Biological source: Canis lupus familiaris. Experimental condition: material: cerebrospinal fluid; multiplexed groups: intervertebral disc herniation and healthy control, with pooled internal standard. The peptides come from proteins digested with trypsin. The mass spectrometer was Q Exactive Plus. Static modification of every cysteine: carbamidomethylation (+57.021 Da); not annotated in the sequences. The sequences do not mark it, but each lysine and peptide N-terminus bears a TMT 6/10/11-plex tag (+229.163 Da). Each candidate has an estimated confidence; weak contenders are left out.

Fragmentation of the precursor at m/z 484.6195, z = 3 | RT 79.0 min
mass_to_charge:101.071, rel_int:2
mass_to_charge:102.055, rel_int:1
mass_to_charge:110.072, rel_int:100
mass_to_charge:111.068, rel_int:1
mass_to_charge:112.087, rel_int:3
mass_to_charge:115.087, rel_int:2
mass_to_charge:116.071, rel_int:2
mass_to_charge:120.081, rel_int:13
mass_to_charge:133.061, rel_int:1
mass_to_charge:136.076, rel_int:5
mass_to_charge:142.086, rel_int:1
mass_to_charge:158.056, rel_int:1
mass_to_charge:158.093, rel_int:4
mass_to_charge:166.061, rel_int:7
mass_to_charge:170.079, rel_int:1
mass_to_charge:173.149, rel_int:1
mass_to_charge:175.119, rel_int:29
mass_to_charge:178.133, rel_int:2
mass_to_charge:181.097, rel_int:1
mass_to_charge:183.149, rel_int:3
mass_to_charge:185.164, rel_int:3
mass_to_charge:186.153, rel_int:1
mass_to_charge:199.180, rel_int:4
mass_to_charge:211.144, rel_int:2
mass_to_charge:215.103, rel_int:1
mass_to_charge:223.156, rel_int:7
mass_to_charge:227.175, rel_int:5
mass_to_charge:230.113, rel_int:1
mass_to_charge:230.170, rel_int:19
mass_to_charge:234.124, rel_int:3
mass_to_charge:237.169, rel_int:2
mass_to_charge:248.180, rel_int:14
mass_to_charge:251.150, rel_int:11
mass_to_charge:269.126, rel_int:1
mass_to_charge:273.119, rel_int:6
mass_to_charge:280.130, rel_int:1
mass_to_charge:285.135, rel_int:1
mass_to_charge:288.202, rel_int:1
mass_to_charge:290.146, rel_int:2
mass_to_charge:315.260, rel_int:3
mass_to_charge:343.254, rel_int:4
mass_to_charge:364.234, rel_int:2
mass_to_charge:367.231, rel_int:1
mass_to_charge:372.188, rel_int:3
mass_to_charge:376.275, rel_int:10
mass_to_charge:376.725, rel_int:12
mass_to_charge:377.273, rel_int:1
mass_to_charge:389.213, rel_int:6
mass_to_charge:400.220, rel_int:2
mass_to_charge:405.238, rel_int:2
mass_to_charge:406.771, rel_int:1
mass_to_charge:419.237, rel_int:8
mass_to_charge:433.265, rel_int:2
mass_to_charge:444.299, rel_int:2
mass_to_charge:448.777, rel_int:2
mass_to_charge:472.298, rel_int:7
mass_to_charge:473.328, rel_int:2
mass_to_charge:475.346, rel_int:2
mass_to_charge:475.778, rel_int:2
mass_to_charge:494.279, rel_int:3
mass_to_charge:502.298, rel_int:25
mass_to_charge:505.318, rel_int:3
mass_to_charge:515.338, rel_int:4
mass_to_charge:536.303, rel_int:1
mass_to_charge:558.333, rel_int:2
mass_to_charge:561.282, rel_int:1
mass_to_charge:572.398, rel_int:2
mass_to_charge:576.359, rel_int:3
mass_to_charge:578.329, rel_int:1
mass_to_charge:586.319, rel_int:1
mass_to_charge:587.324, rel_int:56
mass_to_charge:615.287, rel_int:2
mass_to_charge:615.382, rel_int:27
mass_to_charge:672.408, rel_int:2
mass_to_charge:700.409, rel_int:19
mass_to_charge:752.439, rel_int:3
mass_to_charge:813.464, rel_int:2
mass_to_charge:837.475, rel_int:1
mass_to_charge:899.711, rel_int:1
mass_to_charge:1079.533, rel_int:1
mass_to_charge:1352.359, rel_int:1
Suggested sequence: IEDIHLLVDR
Confidence: 0.99
Theoretical neutral mass: 1450.8347 Da
Bonds covered: 9 of 9
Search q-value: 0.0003
Source protein: Autotaxin (ENPP2, A0A8C0YTW1)
Position in protein: 588-597
Organism: Canis lupus
Order not shown by the fragments: none
Peak labels: imm(E) (102.055), imm(H) (110.072), imm(R-NH3) (112.087), y1-NH3 (158.093), y1 (175.119), internal LL-CO (199.180), internal VD (215.103), internal IH-CO (223.156), internal LL (227.175), intact tag (230.170), internal IH (251.150), y2-NH3 (273.119), y2 (290.146), a1 (315.260), b1 (343.254), internal IHL (364.234), y3-NH3 (372.188), y6++ (376.725), y3 (389.213), b5++ (419.237), y7++ (433.265), a2 (444.299), b2 (472.298), b6++ (475.778), y4 (502.298), b3 (587.324), y5 (615.382), b4 (700.409), y6 (752.439)